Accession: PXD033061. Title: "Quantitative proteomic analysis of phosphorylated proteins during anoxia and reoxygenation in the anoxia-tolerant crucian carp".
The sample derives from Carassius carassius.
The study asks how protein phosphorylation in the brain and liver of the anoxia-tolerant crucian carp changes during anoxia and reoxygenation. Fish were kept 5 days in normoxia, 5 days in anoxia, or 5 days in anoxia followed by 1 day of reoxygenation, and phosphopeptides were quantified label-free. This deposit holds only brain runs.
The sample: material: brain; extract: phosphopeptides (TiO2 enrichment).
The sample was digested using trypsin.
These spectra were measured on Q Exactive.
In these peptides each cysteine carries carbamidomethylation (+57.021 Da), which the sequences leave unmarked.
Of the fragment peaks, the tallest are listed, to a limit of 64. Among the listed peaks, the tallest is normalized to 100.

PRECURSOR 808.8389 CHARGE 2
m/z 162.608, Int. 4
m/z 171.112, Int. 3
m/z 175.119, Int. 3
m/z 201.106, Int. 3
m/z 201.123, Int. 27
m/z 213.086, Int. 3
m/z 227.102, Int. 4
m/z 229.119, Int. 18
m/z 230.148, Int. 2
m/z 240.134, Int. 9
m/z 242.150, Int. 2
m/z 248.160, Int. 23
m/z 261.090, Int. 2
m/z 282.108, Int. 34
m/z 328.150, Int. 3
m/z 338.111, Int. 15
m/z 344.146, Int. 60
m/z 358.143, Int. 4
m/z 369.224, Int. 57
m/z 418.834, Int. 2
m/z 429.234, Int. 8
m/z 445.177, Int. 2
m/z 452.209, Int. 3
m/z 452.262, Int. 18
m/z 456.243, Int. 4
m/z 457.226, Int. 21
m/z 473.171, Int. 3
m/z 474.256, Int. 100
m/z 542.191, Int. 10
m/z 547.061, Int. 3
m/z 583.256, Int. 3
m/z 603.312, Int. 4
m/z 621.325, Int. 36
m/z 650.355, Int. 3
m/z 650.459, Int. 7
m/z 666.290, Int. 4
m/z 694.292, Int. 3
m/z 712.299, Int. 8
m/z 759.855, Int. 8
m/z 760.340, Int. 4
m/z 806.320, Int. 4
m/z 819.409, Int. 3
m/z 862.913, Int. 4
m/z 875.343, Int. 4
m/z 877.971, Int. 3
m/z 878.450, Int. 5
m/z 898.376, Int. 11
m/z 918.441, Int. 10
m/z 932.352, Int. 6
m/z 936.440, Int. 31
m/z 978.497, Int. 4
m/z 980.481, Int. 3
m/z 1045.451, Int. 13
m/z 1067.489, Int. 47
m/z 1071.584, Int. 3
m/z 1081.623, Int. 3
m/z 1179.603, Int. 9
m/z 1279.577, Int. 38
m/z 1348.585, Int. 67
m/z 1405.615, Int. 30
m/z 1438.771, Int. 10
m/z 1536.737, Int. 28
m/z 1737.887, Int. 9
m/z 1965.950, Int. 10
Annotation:
b2+ 171.11
int. PD 213.09
int. PE 227.10
y2-H2O+ 230.15
b3-H3PO4+ 240.13
y2+ 248.16
int. ME 261.09
int. PET 328.15
b3+ 338.11
b5-H3PO4+ 452.21
y4-H2O+ 456.24
y4-NH3+ 457.23
int. PDME 473.17
y4+ 474.26
b6-H3PO4+ 583.26
y5-H2O+ 603.31
y5+ 621.33
b7-H3PO4+ 712.30
precursor-H3PO4++ 759.86
int. PDMEWF 806.32
b8-H3PO4+ 898.38
y7-H2O+ 918.44
y7+ 936.44
b9-H3PO4+ 1045.45
y8+ 1067.49
y10+ 1279.58
y11-H3PO4+ 1348.59
y12-H3PO4+ 1405.62
Peptide call: LGS[+79.9663]PDMEWFPETK
Confidence: 99%
Modifications: phosphorylation on S3; Elemental formula: C70H102N15O25PS; Share of listed intensity explained: 57%; Bonds covered: 7 of 12; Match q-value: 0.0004; Observed mass: 1615.663 Da